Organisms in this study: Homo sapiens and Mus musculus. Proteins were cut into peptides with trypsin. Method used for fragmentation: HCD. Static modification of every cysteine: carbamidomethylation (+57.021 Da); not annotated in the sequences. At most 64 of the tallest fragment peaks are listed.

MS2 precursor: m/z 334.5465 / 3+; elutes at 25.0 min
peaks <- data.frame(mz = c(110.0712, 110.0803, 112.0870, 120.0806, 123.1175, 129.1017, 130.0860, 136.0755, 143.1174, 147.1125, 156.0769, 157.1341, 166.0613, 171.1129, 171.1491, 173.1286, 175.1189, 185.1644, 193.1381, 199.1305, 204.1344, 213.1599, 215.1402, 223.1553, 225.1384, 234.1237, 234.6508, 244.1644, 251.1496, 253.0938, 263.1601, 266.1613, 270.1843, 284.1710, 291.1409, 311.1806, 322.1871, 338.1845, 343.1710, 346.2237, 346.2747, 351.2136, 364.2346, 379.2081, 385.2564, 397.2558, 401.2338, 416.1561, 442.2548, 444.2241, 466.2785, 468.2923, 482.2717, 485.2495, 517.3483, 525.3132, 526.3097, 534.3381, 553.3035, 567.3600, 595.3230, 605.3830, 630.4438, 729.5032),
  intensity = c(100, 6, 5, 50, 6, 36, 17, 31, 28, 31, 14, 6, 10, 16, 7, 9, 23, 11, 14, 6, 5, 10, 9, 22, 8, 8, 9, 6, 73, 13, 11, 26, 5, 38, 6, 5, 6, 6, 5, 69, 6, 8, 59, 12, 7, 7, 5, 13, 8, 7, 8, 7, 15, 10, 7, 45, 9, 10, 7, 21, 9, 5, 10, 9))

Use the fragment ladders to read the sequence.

The precursor, m/z 334.5465 with charge state 3+, has neutral mass 1000.618 Da.

Reading the y ions from the C-terminus, with water plus a proton (19.018) as the start:
y1 147.1125: +128.0947 = K
y2 284.1710: +137.0585 = H
y3 397.2558: +113.0848 = L/I
y4 468.2923: +71.0365 = A
y5 525.3132: +57.0209 = G
Taking the last y ion from MH+ leaves 476.31 = unidentified residues

b series | from N-terminus | start H+ (1.007):
b2 251.1496: +250.1423 = perhaps H + L/I (order unknown)
b3 364.2346: +113.0850 = L/I
b5 534.3381: +170.1035 = perhaps A + V, or G + L/I (order unknown)

The complement of y 525.3132 lies 113.08 from b 364.2346: L/I

From these steps alone: <250.1423>LLGALHK. L = Leu or Ile.

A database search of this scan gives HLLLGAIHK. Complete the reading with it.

- HL: calculated 250.143, observed 250.1423
The peptide's calculated mass is 1000.618 Da.

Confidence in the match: firm
Peak labels: 147.1125 [y1+] | 284.1710 [y2+] | 397.2558 [y3+] | 199.1305 [y3++] | 468.2923 [y4+] | 234.6508 [y4++] | 525.3132 [y5+] | 263.1601 [y5++] | 251.1496 [b2+] | 364.2346 [b3+] | 534.3381 [b5+] | 129.1017 [y1-H2O+] | 130.0860 [y1-NH3+] | 266.1613 [y2-H2O+] | 346.2237 [b3-H2O+] | 223.1553 [a2+] | 143.1174 [int. LG-CO] | 171.1129 [int. LG] | 322.1871 [int. AIH] | 379.2081 [int. GAIH] | 110.0712 [immonium H]